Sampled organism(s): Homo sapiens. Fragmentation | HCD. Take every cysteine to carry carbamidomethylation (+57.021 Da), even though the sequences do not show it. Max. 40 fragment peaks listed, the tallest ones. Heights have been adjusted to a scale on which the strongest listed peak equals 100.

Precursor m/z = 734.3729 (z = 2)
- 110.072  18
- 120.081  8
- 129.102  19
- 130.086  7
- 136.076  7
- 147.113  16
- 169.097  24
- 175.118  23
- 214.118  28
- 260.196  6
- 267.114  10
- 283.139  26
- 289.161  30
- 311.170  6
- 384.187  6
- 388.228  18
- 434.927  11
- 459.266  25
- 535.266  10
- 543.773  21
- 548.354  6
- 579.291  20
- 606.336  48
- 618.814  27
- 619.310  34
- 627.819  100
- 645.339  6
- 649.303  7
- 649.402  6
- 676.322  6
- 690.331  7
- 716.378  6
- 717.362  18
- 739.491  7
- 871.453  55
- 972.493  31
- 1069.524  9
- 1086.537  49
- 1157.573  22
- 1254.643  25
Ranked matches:
#1 VNPANTHQFAVGGR [0.99]
Mods: none
Theoretical neutral mass: 1466.7379 Da
Precursor error: -4.5 ppm
Matched intensity: 86%
Backbone bonds with an ion: 11 of 13
Protein match: DDB1- and CUL4-associated factor 8 (DCAF8, Q5TAQ9)
Location: 339-352
Organism: Homo sapiens
Observed mass: 1466.731 Da
Order not fixed by the main ion series: V1-N2, H7-Q8
Assignments: 175.118 [y1 +R] | 289.161 [y3 +GG] | 388.228 [y4 +V] | 459.266 [y5 +A] | 606.336 [y6 +F] | 871.453 [y8 +HQ] | 972.493 [y9 +T] | 1086.537 [y10 +N] | 543.773 [y10++] | 1157.573 [y11 +A] | 579.291 [y11++] | 1254.643 [y12 +P] | 627.819 [y12++] | 214.118 [b2 +VN] | 311.170 [b3 +P] | 618.814 [b12++] | 717.362 [y7-NH3] | 1069.524 [y10-NH3] | 535.266 [y10-NH3++] | 619.310 [y12-NH3++] | 676.322 [y13-NH3++] | 169.097 [int(PA)] | 283.139 [int(NPA)] | 384.187 [int(PANT)] | 649.303 [int(PANTHQ)] | 110.072 [immonium H] | 120.081 [immonium F]